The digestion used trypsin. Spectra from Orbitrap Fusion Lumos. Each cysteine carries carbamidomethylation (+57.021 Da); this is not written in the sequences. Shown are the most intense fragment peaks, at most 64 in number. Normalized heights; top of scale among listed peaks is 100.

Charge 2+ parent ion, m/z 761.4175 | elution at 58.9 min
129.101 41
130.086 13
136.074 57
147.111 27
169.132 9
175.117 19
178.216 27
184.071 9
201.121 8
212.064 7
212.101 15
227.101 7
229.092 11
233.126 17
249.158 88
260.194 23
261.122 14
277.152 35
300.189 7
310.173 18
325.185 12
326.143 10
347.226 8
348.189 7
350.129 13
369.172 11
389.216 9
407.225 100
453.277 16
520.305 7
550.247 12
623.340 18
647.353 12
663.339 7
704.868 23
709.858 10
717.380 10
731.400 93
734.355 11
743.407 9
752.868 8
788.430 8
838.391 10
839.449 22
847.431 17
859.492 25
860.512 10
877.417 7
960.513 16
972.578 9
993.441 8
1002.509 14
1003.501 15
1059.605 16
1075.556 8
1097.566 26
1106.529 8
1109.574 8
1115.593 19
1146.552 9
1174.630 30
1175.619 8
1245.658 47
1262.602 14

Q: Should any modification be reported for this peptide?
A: No, there is none to report.

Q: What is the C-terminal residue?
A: That is lysine (K).

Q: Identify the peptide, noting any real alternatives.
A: IYADSLKPNIPYK
Conf.: 0.99

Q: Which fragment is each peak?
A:
ion	m/z
y1-H2O	129.10
y1-NH3	130.09
imm. Y	136.07
y1	147.11
internal SL	201.12
internal PN	212.10
internal PY-CO	233.13
a2	249.16
internal PY	261.12
b2	277.15
y2	310.17
internal PNI	325.19
b3	348.19
internal YAD	350.13
y3-H2O	389.22
y3	407.23
internal LKPN	453.28
y4	520.31
b5	550.25
y11 2+	623.34
b6	663.34
y12 2+	704.87
y6	731.40
y7	859.49
y8	972.58
b9	1002.51
y9	1059.61
b10	1115.59
y10	1174.63
y11	1245.66
Probable co-eluting peptide: NNPVHLITEEDLK/2 at m/z 761.40, with b2 229.09, y2 260.19, b3 326.14, b7 788.43, y7 847.43, y8 960.51, y9 1097.57